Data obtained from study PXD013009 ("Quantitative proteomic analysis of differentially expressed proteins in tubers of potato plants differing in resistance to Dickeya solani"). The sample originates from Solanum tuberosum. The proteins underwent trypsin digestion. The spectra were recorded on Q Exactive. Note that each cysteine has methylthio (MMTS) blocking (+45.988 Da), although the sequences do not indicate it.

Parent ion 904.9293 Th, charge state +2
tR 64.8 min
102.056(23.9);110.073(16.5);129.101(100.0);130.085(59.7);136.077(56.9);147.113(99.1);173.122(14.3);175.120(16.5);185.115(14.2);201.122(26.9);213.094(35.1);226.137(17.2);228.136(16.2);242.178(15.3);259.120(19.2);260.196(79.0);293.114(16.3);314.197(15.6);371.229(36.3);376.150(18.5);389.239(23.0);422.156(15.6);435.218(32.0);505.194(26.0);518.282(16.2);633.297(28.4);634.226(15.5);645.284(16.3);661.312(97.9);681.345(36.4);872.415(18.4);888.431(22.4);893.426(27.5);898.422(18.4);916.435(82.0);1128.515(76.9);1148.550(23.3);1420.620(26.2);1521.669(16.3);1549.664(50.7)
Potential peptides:
- RFMPEPGTPDYEELK (0.99)
Molecular formula: C81H121N19O26S
Theoretical neutral mass: 1807.8451 Da
Precursor error: -0.6 ppm
Backbone bonds with an ion: 8 of 14
Measured neutral mass: 1807.844 Da
Order not shown by the fragments: R1-M3, P4-E5, P6-T8, P9-D10
Assigned peaks:
mz,ion
102.056,imm. E
129.101,y1-H2O+
130.085,y1-NH3+
136.077,imm. Y
147.113,y1+
260.196,y2+
293.114,internal YE
371.229,y3-H2O+
376.150,internal PDY
389.239,y3+
422.156,internal YEE
435.218,b3+
505.194,internal PDYE
518.282,y4+
661.312,b5+
681.345,y5+
893.426,y7+
898.422,b8-H2O+
916.435,b8+
1128.515,b10+
1148.550,y10+
1420.620,b12+
1521.669,a13+
1549.664,b13+